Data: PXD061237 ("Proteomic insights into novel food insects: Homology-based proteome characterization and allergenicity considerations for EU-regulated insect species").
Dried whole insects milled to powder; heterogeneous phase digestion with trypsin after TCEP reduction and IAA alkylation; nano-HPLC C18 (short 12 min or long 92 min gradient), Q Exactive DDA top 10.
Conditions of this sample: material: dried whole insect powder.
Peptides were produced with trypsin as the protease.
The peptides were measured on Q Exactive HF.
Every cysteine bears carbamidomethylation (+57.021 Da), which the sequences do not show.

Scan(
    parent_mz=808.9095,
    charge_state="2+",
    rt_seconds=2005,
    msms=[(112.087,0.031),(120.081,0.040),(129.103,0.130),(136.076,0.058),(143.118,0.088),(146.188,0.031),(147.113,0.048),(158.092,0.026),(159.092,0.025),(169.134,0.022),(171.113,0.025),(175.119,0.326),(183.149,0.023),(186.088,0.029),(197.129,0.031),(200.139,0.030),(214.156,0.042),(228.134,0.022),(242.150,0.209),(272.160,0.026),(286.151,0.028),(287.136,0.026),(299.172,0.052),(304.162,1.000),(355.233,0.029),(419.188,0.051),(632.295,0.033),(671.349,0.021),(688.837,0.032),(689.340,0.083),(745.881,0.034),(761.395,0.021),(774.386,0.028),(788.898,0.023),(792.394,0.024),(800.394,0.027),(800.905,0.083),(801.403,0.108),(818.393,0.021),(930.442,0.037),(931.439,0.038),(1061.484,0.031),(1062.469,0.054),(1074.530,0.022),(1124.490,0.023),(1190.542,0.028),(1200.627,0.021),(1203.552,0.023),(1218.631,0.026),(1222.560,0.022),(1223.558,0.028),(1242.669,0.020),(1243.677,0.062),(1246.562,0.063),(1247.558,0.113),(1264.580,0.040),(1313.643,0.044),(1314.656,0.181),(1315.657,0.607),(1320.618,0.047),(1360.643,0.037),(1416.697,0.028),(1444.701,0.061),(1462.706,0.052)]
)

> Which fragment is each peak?
- y1 +R, 175.119
- y2 +E, 304.162
- y3 +D, 419.188
- b3 +AGI, 242.150
- b4 +L, 355.233
- b7 +GQM, 671.349
- b8 +E, 800.394
- b12, 1313.643
- y1-NH3, 158.092
- y2-H2O, 286.151
- y2-NH3, 287.136
- a3, 214.156
- internal-LGQ, 299.172
- immonium R-NH3, 112.087

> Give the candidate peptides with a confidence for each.
AGILGQMEELRDER
Confidence: 99%

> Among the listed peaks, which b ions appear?
b3, b4, b7, b8 and b12.

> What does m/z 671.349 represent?
m/z 671.349 = b7; the first 7 residues (AGILGQM), charge 1+.

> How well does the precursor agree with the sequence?
Compared with the calculated m/z (808.9067), the error amounts to +3.5 ppm.